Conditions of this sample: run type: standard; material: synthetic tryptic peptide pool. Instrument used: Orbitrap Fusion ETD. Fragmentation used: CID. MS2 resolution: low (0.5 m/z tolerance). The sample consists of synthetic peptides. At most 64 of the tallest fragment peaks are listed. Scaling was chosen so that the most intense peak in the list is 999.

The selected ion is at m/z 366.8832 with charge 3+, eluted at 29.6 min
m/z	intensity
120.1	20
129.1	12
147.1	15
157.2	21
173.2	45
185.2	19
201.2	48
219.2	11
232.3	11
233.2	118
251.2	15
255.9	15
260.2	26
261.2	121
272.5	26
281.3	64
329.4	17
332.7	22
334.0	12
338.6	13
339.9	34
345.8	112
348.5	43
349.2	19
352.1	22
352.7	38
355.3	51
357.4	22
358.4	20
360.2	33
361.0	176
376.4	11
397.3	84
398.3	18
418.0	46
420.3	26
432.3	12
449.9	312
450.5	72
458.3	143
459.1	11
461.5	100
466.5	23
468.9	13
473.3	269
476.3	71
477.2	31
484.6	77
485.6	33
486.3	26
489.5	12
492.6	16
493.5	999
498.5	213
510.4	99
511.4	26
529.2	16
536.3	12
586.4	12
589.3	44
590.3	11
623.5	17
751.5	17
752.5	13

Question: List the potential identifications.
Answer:
  LSM[Oxidation]QILHLK	0.99

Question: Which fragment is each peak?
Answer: 173.2 = a2 | 201.2 = b2 | 260.2 = y2 | 361.0 = precursor-H2O 3+ | 397.3 = y3 | 398.3 = y3 M+1 | 420.3 = b7 2+ | 449.9 = y7 2+ | 458.3 = b4-H2O | 459.1 = b4-H2O M+1 | 476.3 = b4 | 493.5 = y8 2+ | 510.4 = y4 | 511.4 = y4 M+1 | 589.3 = b5 | 590.3 = b5 M+1